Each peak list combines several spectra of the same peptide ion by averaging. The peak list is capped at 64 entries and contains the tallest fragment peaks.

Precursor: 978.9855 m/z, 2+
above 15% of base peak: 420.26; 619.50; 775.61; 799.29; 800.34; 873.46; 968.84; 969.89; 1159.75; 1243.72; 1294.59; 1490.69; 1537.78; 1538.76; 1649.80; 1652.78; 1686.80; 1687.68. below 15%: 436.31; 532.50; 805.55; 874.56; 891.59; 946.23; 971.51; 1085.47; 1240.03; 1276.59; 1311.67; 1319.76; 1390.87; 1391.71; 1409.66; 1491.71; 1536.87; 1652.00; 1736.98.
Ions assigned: y(6)+ = 799.29; y(8)+ = 971.51; y(11)+ = 1311.67; y(13)+ = 1537.78; b(1)+ = 420.26; b(5)+ = 873.46; b(11)+ = 1490.69; y(11)-NH3+ = 1294.59; b(6)-H2O+ = 968.84; y(6)+ M+1 = 800.34; b(5)+ M+1 = 874.56; b(11)+ M+1 = 1491.71; y(13)+ M+1 = 1538.76
Interpretation: [iTRAQ8plex]-DLLQVIGDC[Carbamidomethyl]GDEYR
Confidence: fairly confident
PTMs: an iTRAQ 8-plex tag on the N-terminus and carbamidomethylation on C9 | Calculated monoisotopic mass: 1955.9565 Da | Intensity explained: 55% | Cleavages seen: 6 of 13 | Stretches of unproven order: Q4-V5, G7-D8, C9-D11, E12-R14

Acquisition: The sample was obtained from Arabidopsis thaliana. Note that fragmentation was by CID. Fragment masses are of low resolution, good to about 0.5 m/z.